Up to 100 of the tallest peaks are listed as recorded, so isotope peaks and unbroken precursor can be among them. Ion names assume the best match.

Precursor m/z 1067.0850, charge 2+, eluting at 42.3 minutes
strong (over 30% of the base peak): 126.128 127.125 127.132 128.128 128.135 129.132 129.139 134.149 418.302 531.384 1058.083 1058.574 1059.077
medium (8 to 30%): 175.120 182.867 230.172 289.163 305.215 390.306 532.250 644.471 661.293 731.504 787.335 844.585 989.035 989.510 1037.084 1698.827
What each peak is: 175.120 (y1) | 289.163 (y2) | 532.250 (y5) | 661.293 (y6) | 418.302 (b1) | 531.384 (b2) | 644.471 (b3) | 731.504 (b4) | 844.585 (b5) | 390.306 (a1) | 1058.083 (prec-18^2) | 1058.574 (prec-17^2) | 305.215 (tag ion) | 126.128 (tag reporter) | 127.125 (tag reporter) | 127.132 (tag reporter) | 128.128 (tag reporter) | 128.135 (tag reporter) | 129.132 (tag reporter) | 129.139 (tag reporter) | 134.149 (tag reporter) | 1059.077 (prec-17^2 iso1)
Proposed sequence: [TMTpro]-ILISLATGNREEGGENR
Confidence: 0.99
Lower-ranked matches: none close
Modified residues: a TMTpro tag on the N-terminus
Calculated monoisotopic mass: 2132.1510 Da
Precursor error: +2.1 ppm
Backbone bonds with an ion: 9 of 16
Measured neutral mass: 2132.155 Da
Residues the ladder does not order: A6-E11, G13-E15

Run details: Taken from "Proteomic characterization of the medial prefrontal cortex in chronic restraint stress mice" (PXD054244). Organism: Mus musculus. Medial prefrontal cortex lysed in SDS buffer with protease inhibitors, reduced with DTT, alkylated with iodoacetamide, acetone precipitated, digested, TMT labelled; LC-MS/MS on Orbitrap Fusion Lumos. Sample conditions: material: medial prefrontal cortex. The proteins had been digested by trypsin. Instrument used: Orbitrap Fusion Lumos.